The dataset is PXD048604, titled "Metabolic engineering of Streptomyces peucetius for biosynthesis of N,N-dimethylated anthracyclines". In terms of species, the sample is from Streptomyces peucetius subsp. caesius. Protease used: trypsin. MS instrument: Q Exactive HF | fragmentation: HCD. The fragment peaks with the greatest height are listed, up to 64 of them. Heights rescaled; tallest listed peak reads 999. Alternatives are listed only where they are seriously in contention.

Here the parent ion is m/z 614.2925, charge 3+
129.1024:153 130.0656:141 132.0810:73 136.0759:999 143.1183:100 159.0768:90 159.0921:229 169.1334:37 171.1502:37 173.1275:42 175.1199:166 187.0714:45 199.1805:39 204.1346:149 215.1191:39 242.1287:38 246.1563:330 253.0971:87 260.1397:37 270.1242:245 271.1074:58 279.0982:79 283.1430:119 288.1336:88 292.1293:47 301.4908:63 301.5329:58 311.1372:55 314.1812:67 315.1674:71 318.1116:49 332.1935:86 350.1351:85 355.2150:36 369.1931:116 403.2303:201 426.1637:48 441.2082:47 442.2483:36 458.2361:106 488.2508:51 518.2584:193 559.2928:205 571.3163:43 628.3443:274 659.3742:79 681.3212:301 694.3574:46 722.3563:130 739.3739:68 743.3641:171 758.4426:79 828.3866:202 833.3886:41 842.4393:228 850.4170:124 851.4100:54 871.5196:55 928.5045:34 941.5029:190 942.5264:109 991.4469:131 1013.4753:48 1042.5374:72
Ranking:
#1 KLMDAYQYFYDAQGK | 0.99
Mods: none
Molecular formula: C85H121N19O25S
Monoisotopic mass: 1839.8502 Da
Error: +3.0 ppm
Explained intensity: 45%
Cleavages seen: 10 of 14
Precursor neutral mass: 1839.856 Da
Explained peaks:
  129.1024 y1-H2O
  136.0759 Imm-Y
  204.1346 y2
  314.1812 y3-H2O
  315.1674 y3-NH3
  318.1116 internal MDA
  332.1935 y3
  350.1351 internal DAY
  355.2150 b3-H2O
  403.2303 y4
  426.1637 internal FYD
  488.2508 b4
  518.2584 y5
  559.2928 b5
  681.3212 y6
  694.3574 a6
  722.3563 b6
  828.3866 y7
  833.3886 b7-NH3
  850.4170 b7
  991.4469 y8
  1013.4753 b8